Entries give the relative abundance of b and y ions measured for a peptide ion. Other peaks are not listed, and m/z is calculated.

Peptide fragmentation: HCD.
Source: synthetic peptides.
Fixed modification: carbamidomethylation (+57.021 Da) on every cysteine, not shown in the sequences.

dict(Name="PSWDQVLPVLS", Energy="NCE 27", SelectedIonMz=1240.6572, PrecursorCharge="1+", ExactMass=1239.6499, mz_values=[219.134, 371.171, 415.255, 486.198, 528.339, 614.257, 627.408, 713.325, 755.466, 826.409, 923.462, 1022.531, 1135.615], intensity_values=[1, 5, 8, 25, 10, 27, 1, 70, 1, 100, 9, 22, 19], ann=["y2", "b3", "y4", "b4", "y5", "b5", "y6", "b6", "y7", "b7", "b8", "b9", "b10"])

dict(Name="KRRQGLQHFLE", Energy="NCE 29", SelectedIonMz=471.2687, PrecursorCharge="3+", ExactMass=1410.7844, mz_values=[148.060, 221.156, 261.145, 285.185, 313.696, 370.238, 408.213, 434.267, 441.304, 502.797, 545.272, 576.331, 632.873, 867.527], intensity_values=[11, 1, 14, 1, 1, 1, 1, 6, 1, 100, 1, 42, 7, 1], ann=["y1", "b3^2+", "y2", "b4^2+", "b5^2+", "b6^2+", "y3", "b7^2+", "b3", "b8^2+", "y4", "b9^2+", "b10^2+", "b7"])

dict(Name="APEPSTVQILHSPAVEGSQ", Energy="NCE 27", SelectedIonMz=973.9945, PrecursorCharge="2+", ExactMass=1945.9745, mz_values=[147.076, 169.097, 234.108, 291.130, 298.140, 395.193, 420.173, 482.225, 519.241, 583.272, 587.317, 590.278, 630.833, 679.359, 682.341, 687.331, 714.878, 764.412, 774.363, 810.399, 825.428, 828.933, 857.444, 889.950, 900.960, 911.422, 923.483, 938.476, 1024.506, 1036.567, 1137.590, 1173.626, 1260.658, 1265.648, 1357.711, 1364.717, 1428.748, 1465.765, 1527.817, 1552.797, 1649.849, 1656.859, 1713.881, 1778.892, 1800.913], intensity_values=[47, 67, 32, 23, 90, 5, 62, 10, 25, 11, 5, 5, 12, 11, 25, 81, 32, 38, 40, 16, 100, 70, 24, 6, 33, 44, 26, 30, 34, 22, 19, 39, 54, 30, 2, 17, 17, 11, 34, 10, 54, 10, 5, 14, 3], ann=["y1", "b2", "y2", "y3", "b3", "b4", "y4", "b5", "y5", "b6", "b11^2+", "y6", "b12^2+", "b13^2+", "b7", "y7", "b14^2+", "b15^2+", "y8", "b8", "y16^2+", "b16^2+", "b17^2+", "y17^2+", "b18^2+", "y9", "b9", "y18^2+", "y10", "b10", "y11", "b11", "b12", "y12", "b13", "y13", "b14", "y14", "b15", "y15", "y16", "b16", "b17", "y17", "b18"])

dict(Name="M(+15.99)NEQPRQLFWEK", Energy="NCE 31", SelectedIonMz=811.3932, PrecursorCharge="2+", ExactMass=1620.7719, mz_values=[147.113, 262.086, 276.155, 391.128, 450.703, 462.235, 507.245, 519.187, 580.779, 609.303, 616.333, 673.819, 680.854, 737.875, 738.340, 1013.483, 1103.600, 1160.552, 1231.658, 1346.631, 1360.701, 1475.674], intensity_values=[76, 44, 79, 34, 19, 100, 23, 16, 16, 37, 19, 16, 8, 8, 21, 50, 78, 96, 18, 43, 14, 24], ann=["y1", "b2", "y2", "b3", "b7^2+", "y3", "b8^2+", "b4", "b9^2+", "y4", "y9^2+", "b10^2+", "y10^2+", "y11^2+", "b11^2+", "b8", "y8", "b9", "y9", "b10", "y10", "b11"])

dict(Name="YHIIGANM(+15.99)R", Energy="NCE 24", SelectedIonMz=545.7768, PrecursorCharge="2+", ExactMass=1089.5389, mz_values=[175.119, 301.130, 322.154, 414.214, 436.197, 464.245, 507.234, 527.298, 564.256, 584.319, 655.356, 677.340, 769.399, 790.424, 916.435], intensity_values=[1, 100, 1, 64, 3, 33, 5, 18, 45, 3, 2, 69, 1, 90, 1], ann=["y1", "b2", "y2", "b3", "y3", "y8^2+", "y4", "b4", "y5", "b5", "b6", "y6", "b7", "y7", "b8"])

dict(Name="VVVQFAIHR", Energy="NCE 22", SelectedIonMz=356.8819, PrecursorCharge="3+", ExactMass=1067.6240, mz_values=[175.119, 199.144, 312.178, 386.217, 425.262, 435.751, 447.763, 485.285, 496.299, 643.367, 644.377, 771.426], intensity_values=[63, 47, 13, 38, 17, 94, 13, 43, 21, 100, 50, 28], ann=["y1", "b2", "y2", "y6^2+", "y3", "y7^2+", "b8^2+", "y8^2+", "y4", "y5", "b6", "y6"])

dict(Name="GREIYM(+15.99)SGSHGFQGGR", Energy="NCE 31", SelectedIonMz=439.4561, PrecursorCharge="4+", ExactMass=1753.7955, mz_values=[175.119, 214.130, 289.162, 310.164, 343.172, 379.688, 417.220, 423.204, 451.715, 456.257, 495.231, 564.289, 568.749, 619.320, 621.310, 758.369, 766.355], intensity_values=[23, 7, 31, 9, 31, 37, 26, 13, 26, 93, 100, 28, 29, 76, 74, 11, 9], ann=["y1", "b2", "y3", "b5^2+", "b3", "y7^2+", "y4", "y8^2+", "y9^2+", "b4", "y10^2+", "y5", "y11^2+", "b5", "y6", "y7", "b6"])

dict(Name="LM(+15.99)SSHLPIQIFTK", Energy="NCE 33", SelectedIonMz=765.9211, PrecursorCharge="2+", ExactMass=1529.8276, mz_values=[147.113, 248.160, 261.127, 395.229, 448.239, 508.313, 512.268, 548.829, 572.250, 635.861, 636.372, 685.334, 709.379, 846.508, 895.471, 959.592, 1023.529, 1096.651, 1136.613], intensity_values=[50, 50, 15, 38, 8, 17, 23, 10, 16, 19, 24, 35, 11, 100, 17, 30, 24, 9, 14], ann=["y1", "y2", "b2", "y3", "b8^2+", "y4", "b9^2+", "y9^2+", "b5", "y11^2+", "y5", "b6", "y12^2+", "y7", "b8", "y8", "b9", "y9", "b10"])

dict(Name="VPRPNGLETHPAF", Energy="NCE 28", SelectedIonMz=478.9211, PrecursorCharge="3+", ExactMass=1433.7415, mz_values=[166.086, 197.128, 237.123, 282.666, 311.177, 334.176, 353.230, 407.708, 432.240, 471.235, 541.767, 551.294, 564.325, 572.283, 599.820, 619.817, 621.347, 668.344, 701.325, 734.431, 814.409, 863.473, 871.431, 964.521, 985.474, 1082.526], intensity_values=[4, 2, 2, 1, 3, 40, 1, 1, 1, 3, 2, 4, 2, 7, 1, 6, 20, 100, 14, 3, 1, 1, 1, 3, 2, 2], ann=["y1", "b2", "y2", "b5^2+", "b6^2+", "y3", "b3", "y7^2+", "b8^2+", "y4", "y10^2+", "b10^2+", "b5", "y5", "b11^2+", "y11^2+", "b6", "y12^2+", "y6", "b7", "y7", "b8", "y8", "b9", "y9", "y10"])

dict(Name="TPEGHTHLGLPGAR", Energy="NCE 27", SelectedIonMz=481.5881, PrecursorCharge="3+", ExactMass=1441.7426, mz_values=[199.108, 200.619, 380.672, 400.230, 465.725, 558.307, 570.336, 622.828, 671.355, 683.420], intensity_values=[17, 26, 24, 100, 27, 27, 78, 71, 41, 33], ann=["b2", "y4^2+", "b7^2+", "y4", "b9^2+", "y11^2+", "y6", "y12^2+", "y13^2+", "y7"])

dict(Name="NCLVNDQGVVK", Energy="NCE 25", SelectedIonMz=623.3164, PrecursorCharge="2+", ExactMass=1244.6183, mz_values=[147.113, 246.181, 275.081, 345.250, 388.165, 402.271, 429.738, 486.280, 487.233, 530.330, 566.295, 601.276, 645.357, 716.303, 759.400, 844.362, 858.468, 901.383, 971.552, 1000.452, 1099.520, 1131.583], intensity_values=[12, 17, 97, 2, 68, 8, 1, 1, 20, 11, 17, 3, 15, 3, 92, 1, 100, 1, 83, 3, 2, 1], ann=["y1", "y2", "b2", "y3", "b3", "y4", "y8^2+", "y9^2+", "b4", "y5", "y10^2+", "b5", "y6", "b6", "y7", "b7", "y8", "b8", "y9", "b9", "b10", "y10"])

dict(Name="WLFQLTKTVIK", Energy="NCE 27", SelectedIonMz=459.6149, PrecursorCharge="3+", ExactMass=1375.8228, mz_values=[147.113, 260.197, 300.171, 345.231, 359.265, 401.773, 447.239, 460.313, 465.803, 539.337, 575.298, 588.408, 595.879, 689.456, 802.540, 930.598], intensity_values=[24, 10, 12, 3, 2, 3, 2, 13, 19, 100, 2, 9, 100, 21, 31, 11], ann=["y1", "y2", "b2", "y6^2+", "y3", "y7^2+", "b3", "y4", "y8^2+", "y9^2+", "b4", "y5", "y10^2+", "y6", "y7", "y8"])

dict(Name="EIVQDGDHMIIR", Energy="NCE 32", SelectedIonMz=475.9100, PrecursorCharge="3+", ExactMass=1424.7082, mz_values=[175.119, 243.134, 288.203, 335.197, 342.202, 392.710, 401.287, 421.221, 478.735, 532.328, 542.764, 592.298, 648.840, 669.386, 784.413, 841.435, 894.395, 956.462, 1084.520], intensity_values=[51, 22, 30, 51, 1, 10, 47, 62, 100, 71, 37, 50, 2, 51, 6, 26, 2, 51, 6], ann=["y1", "b2", "y2", "y5^2+", "b3", "y6^2+", "y3", "y7^2+", "y8^2+", "y4", "y9^2+", "y10^2+", "y11^2+", "y5", "y6", "y7", "b8", "y8", "y9"])

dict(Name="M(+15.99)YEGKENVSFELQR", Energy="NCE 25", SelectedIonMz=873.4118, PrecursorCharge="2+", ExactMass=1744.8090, mz_values=[175.119, 303.178, 311.106, 416.262, 440.149, 545.304, 625.265, 653.841, 692.373, 718.362, 754.308, 779.405, 799.894, 878.473, 967.419, 992.516, 1054.451, 1121.559, 1249.654, 1306.675, 1330.562, 1435.718, 1571.705], intensity_values=[21, 13, 41, 26, 52, 20, 20, 39, 18, 65, 22, 89, 19, 24, 22, 62, 12, 100, 20, 64, 21, 29, 13], ann=["y1", "y2", "b2", "y3", "b3", "y4", "b5", "y11^2+", "y5", "y12^2+", "b6", "y6", "y13^2+", "y7", "b8", "y8", "b9", "y9", "y10", "y11", "b11", "y12", "b13"])